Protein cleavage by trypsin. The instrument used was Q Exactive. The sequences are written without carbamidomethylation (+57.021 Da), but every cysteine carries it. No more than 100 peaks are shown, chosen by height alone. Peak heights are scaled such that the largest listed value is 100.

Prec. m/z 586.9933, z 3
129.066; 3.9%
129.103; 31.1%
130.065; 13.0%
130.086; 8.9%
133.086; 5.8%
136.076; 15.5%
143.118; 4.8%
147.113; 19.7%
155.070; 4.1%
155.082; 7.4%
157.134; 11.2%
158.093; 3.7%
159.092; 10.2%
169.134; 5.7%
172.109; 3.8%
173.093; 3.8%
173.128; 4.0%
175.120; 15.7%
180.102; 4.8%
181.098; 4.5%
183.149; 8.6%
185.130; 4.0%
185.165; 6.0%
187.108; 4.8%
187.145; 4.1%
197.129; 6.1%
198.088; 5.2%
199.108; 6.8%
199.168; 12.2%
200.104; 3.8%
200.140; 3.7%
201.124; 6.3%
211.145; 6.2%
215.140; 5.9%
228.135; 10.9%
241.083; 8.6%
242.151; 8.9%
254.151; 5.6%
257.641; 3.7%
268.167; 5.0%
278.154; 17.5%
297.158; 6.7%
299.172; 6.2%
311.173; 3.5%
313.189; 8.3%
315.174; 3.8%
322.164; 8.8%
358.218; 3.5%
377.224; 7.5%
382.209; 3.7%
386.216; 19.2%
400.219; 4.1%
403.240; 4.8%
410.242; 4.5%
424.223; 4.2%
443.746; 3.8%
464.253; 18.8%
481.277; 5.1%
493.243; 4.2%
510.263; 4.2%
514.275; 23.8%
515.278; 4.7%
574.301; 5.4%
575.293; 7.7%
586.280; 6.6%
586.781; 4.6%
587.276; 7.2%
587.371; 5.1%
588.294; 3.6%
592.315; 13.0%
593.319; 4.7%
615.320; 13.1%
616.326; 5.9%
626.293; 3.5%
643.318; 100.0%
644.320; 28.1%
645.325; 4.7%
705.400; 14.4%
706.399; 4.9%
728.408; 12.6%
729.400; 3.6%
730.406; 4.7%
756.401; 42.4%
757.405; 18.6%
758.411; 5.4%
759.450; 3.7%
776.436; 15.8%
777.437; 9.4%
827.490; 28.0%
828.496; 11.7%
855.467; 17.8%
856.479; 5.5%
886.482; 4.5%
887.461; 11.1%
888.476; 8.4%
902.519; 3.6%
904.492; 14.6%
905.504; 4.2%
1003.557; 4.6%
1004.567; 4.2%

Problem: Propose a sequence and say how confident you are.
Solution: RSAAQELVQAIQSVMK - 0.99

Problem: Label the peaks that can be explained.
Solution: 129.103 y1-H2O, 130.086 y1-NH3, 147.113 y1, 157.134 int. AI-CO, 158.093 b3++, 172.109 int. AQ-CO, 185.130 int. AI, 187.108 int. SV, 200.104 int. AQ, 200.140 int. VQ-CO, 228.135 int. VQ, 242.151 int. IQ, 257.641 b5++, 278.154 y2, 299.172 int. VQA, 313.189 int. QAI, 315.174 b3, 322.164 b6++, 358.218 a4, 377.224 y3, 386.216 b4, 400.219 int. AIQS, 443.746 y8-H2O++, 464.253 y4, 514.275 b5, 515.278 b5 isotope, 574.301 y5-H2O, 575.293 y5-NH3, 592.315 y5, 593.319 y5 isotope, 615.320 a6, 616.326 a6 isotope, 626.293 b6-NH3, 643.318 b6, 644.320 b6 isotope, 645.325 b6 2nd isotope, 705.400 y6, 706.399 y6 isotope, 728.408 a7, 756.401 b7, 757.405 b7 isotope, 758.411 b7 2nd isotope, 776.436 y7, 777.437 y7 isotope, 855.467 b8, 886.482 y8-H2O, 887.461 y8-NH3, 904.492 y8, 1003.557 y9, 1004.567 y9 isotope

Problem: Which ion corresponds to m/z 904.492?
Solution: Peak m/z 904.492 -> y8: the last 8 residues (QAIQSVMK), charge 1+.

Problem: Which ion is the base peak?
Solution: m/z 643.318 is b6: the first 6 residues (RSAAQE), charge 1+.

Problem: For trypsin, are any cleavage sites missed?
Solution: The count is 1, after R1.

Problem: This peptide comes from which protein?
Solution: Response regulator, LuxR family (NITMOv2_4038, A0A0K2GIJ7), residues 105 to 120.